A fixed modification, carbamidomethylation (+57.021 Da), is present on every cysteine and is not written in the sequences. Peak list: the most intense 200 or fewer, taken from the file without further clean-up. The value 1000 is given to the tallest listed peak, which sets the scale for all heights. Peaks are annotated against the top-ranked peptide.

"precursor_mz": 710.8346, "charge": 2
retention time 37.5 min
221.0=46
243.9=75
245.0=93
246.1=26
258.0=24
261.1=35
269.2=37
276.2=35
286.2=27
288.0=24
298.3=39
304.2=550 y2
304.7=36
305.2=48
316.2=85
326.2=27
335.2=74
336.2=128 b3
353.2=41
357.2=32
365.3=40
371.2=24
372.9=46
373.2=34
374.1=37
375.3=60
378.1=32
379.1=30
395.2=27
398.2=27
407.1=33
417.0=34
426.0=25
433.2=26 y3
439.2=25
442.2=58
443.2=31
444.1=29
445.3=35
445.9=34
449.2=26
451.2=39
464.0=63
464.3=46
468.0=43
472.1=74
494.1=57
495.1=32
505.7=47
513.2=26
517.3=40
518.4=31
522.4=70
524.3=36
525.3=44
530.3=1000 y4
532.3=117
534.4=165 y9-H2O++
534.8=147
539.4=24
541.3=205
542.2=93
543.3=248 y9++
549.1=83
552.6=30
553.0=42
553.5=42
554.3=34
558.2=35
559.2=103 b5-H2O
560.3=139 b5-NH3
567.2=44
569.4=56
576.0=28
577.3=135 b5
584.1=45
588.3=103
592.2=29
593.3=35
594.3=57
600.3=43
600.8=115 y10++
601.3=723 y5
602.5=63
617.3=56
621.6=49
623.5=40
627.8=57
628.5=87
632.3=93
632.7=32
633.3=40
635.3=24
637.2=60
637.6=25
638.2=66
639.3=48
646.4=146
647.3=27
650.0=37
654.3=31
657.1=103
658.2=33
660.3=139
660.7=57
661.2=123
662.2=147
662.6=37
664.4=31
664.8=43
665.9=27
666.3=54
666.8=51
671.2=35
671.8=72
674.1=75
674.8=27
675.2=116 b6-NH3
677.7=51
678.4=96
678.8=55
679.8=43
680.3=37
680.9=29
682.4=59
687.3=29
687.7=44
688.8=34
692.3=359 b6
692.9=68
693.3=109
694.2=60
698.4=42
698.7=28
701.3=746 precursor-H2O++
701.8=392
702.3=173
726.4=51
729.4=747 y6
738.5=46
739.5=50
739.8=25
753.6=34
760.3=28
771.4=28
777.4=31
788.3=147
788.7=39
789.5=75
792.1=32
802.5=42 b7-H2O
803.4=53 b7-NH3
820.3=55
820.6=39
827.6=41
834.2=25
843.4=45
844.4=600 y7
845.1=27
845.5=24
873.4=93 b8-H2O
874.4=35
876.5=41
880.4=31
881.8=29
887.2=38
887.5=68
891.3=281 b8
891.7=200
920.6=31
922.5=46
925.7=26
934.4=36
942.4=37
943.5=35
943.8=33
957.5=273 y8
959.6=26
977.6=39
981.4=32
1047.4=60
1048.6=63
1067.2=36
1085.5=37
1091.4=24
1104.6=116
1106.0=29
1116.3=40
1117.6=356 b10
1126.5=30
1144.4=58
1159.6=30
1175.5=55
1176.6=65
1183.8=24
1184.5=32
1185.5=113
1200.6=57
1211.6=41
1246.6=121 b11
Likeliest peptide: GYDQIDKAPEER
Estimated confidence: 0.99
Elemental formula: C60H93N17O23
Error: -5.9 ppm
Matched intensity: 43%
Species: Prymnesium parvum
Measured neutral mass: 1419.655 Da
Residues whose order the peaks leave open: G1-Y2

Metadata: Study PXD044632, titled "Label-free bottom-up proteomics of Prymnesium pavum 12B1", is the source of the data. Species sampled: Prymnesium parvum. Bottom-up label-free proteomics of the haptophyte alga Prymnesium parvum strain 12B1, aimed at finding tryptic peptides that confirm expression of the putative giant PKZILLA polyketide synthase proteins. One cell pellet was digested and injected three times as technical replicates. Conditions of this sample: strain: 12B1; material: lyophilized cell pellet; extract: tryptic peptides (urea/SDS lysate). For digestion, trypsin was used. Measured on Orbitrap Fusion (CID). MS2 resolution: low (0.5 m/z tolerance).